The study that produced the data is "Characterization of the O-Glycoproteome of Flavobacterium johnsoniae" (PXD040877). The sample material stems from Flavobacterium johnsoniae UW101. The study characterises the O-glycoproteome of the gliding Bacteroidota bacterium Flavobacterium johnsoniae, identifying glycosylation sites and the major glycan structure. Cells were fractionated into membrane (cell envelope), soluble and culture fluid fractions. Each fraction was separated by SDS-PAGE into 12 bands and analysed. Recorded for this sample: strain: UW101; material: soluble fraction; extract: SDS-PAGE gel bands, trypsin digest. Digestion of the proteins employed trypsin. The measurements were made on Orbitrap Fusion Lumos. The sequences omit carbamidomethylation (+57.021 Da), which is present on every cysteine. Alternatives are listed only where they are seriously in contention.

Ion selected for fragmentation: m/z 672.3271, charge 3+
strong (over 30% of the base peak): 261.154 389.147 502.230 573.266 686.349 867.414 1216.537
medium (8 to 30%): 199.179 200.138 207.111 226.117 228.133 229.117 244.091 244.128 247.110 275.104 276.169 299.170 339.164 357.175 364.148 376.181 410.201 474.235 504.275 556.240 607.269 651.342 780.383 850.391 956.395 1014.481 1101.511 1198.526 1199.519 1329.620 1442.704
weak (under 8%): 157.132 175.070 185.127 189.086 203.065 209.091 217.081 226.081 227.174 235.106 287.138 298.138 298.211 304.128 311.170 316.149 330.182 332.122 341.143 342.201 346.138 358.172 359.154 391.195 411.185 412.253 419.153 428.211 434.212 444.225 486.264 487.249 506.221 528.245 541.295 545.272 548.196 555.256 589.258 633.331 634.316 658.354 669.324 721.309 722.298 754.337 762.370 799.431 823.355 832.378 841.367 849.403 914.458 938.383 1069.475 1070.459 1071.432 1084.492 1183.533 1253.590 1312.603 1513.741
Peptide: ME[Methyl]NLALIDSFSEFKDNK [70%]
Neutral mass: 2013.959 Da
What each peak is: 157.132 internal LA-CO | 175.070 internal DS-CO | 185.127 internal LA | 189.086 internal SE-CO | 199.179 internal LI-CO | 200.138 internal NL-CO | 203.065 internal DS | 207.111 internal SF-CO | 217.081 internal SE | 227.174 internal LI | 228.133 internal NL | 229.117 internal ID | 235.106 internal SF | 244.128 y2-NH3 | 247.110 a2 | 261.154 y2 | 275.104 b2 | 276.169 internal FK | 298.138 internal IDS-H2O | 298.211 internal LAL | 299.170 internal NLA | 316.149 internal IDS | 342.201 internal LID | 346.138 internal FSE-H2O | 358.172 y3-H2O | 359.154 y3-NH3 | 364.148 internal FSE | 376.181 y3 | 389.147 b3 | 391.195 internal FKD | 412.253 internal NLAL | 434.212 y7²⁺ | 474.235 a4 | 486.264 y4-H2O | 487.249 y4-NH3 | 502.230 b4 | 504.275 y4 | 545.272 a5 | 555.256 b5-H2O | 556.240 b5-NH3 | 573.266 b5 | 633.331 y5-H2O | 634.316 y5-NH3 | 651.342 y5 | 658.354 a6 | 669.324 b6-NH3 | 686.349 b6 | 762.370 y6-H2O | 780.383 y6 | 799.431 b7 | 849.403 y7-H2O | 850.391 y7-NH3 | 867.414 y7 | 914.458 b8 | 1014.481 y8 | 1084.492 y9-NH3 | 1101.511 y9 | 1198.526 y10-H2O | 1199.519 y10-NH3 | 1216.537 y10 | 1312.603 y11-NH3 | 1329.620 y11 | 1442.704 y12 | 1513.741 y13